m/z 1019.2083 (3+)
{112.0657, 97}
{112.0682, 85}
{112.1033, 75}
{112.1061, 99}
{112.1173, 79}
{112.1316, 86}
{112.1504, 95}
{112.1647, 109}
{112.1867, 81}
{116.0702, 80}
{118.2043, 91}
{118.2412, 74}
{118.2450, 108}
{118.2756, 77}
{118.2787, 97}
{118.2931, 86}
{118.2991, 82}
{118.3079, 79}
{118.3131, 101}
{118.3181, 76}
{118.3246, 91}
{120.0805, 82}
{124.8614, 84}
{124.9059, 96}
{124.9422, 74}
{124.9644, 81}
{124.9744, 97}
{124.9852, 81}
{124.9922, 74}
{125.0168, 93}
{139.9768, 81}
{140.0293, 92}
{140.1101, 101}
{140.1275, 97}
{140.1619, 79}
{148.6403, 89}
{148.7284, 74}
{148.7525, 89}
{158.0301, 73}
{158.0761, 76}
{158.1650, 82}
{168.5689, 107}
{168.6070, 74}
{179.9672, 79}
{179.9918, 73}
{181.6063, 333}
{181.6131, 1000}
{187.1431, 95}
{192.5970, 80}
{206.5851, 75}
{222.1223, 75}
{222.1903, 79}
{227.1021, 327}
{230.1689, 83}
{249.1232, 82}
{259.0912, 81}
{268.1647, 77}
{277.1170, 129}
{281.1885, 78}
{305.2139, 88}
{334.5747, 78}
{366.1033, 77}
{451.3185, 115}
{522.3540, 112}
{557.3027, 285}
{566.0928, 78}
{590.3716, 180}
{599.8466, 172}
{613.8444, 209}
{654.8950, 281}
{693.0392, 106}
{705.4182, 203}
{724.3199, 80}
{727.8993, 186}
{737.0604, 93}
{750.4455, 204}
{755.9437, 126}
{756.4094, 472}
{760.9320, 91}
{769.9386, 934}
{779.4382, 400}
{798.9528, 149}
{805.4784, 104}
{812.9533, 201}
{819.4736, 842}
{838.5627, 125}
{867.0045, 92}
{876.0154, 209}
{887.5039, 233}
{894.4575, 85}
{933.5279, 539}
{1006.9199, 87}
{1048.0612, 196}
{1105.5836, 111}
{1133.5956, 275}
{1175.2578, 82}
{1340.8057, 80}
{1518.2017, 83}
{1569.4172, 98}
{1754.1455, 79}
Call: (+304.21)-TK(+304.21)PMLETEVLDNDGGGLATIFEP
Estimated confidence: confident
PTMs: a TMTpro tag on the N-terminus and a TMTpro tag on K2 | Explained intensity: 31% | Organism: Homo sapiens | Observed mass: 3054.603 Da | Order not shown by the fragments: T1-K2, P3-L5, N12-D13, L17-E22
Fragment assignments:
m/z 116.07: y1+
m/z 120.08: immonium F
m/z 227.10: y2-H2O+
m/z 305.21: tag ion
m/z 590.37: b5++
m/z 654.90: b6++
m/z 705.42: b7++
m/z 760.93: b8-H2O++
m/z 769.94: b8++
m/z 819.47: b9++
m/z 838.56: b2+
m/z 867.00: b10-H2O++
m/z 876.02: b10++
m/z 933.53: b11++
m/z 1048.06: b13++
m/z 1133.60: b16++

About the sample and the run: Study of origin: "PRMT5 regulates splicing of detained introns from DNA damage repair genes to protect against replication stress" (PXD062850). Source species: Homo sapiens. Recorded for this sample: material: Merkel cell carcinoma cells. Peptides were generated by digestion with trypsin. MS2 spectra: HCD, acquired on Orbitrap Eclipse.